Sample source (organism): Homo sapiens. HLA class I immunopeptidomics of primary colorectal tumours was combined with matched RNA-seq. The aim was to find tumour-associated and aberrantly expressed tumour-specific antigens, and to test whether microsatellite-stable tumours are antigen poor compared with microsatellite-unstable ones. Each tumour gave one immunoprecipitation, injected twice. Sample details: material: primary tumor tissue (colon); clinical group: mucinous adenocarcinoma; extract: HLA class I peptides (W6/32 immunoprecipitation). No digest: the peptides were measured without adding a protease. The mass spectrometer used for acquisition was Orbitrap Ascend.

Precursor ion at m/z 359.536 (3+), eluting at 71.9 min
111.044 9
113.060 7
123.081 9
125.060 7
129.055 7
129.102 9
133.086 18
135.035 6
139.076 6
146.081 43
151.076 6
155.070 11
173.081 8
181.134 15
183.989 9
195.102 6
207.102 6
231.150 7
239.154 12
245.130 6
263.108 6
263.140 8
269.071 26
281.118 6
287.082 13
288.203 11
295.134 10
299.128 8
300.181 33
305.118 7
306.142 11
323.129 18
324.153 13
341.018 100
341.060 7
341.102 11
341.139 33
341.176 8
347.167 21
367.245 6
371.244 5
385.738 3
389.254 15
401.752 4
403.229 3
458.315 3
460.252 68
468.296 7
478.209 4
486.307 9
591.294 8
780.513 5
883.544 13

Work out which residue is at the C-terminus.
That is leucine or isoleucine (L/I).

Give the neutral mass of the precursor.
The m/z less the proton mass (1.00728), all multiplied by 3, is 1075.586 Da.

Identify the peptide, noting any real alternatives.
1) KIFPMGDRL - 0.99

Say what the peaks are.
| m/z | ion |
|---|---|
| 288.203 | y_2 |
| 403.229 | y_3 |
| 460.252 | y_4 |
| 591.294 | y_5 |
| 389.254 | b_3 |
| 486.307 | b_4 |
| 371.244 | b_3-H2O |
| 468.296 | b_4-H2O |
| 458.315 | a_4 |

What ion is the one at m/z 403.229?
That's y_3 at m/z 403.229, in other words the last 3 residues (DRL), charge 1+.

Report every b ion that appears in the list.
b3 and b4.

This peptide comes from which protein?
Proteasome subunit beta type-3 (PSMB3, P49720), residues 41 to 49.

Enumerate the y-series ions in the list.
y2, y3, y4 and y5.